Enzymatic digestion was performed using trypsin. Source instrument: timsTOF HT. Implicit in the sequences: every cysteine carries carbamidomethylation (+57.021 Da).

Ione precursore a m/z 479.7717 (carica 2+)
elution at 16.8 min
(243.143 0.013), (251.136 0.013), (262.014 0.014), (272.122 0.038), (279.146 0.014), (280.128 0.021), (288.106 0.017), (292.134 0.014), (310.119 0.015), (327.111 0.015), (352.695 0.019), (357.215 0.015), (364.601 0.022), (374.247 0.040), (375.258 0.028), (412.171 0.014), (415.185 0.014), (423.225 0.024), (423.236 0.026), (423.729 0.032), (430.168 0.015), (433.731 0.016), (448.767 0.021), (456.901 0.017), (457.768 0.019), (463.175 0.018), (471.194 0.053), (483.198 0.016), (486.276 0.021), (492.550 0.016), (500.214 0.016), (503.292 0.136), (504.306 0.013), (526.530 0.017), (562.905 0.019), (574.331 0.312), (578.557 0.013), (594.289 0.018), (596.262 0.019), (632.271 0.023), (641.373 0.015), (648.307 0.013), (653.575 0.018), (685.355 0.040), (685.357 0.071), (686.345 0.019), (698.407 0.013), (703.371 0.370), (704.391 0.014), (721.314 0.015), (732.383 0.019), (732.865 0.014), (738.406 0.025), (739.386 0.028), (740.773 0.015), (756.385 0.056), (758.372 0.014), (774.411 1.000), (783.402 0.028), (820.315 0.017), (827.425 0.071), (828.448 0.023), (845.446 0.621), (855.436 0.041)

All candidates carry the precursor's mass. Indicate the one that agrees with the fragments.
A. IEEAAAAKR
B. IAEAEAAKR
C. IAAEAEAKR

The peptide is IAAEAEAKR (C). Series b and y, matched ions: 3 for A, 5 for B and 7 for C.

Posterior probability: 99%
Annotated peaks: 374.247 [y3+], 503.292 [y4+], 574.331 [y5+], 703.371 [y6+], 774.411 [y7+], 845.446 [y8+], 423.225 [y8++], 486.276 [y4-NH3+], 243.143 [y4-H2O++], 685.357 [y6-H2O+], 686.345 [y6-NH3+], 756.385 [y7-H2O+], 827.425 [y8-H2O+], 272.122 [internal AAE]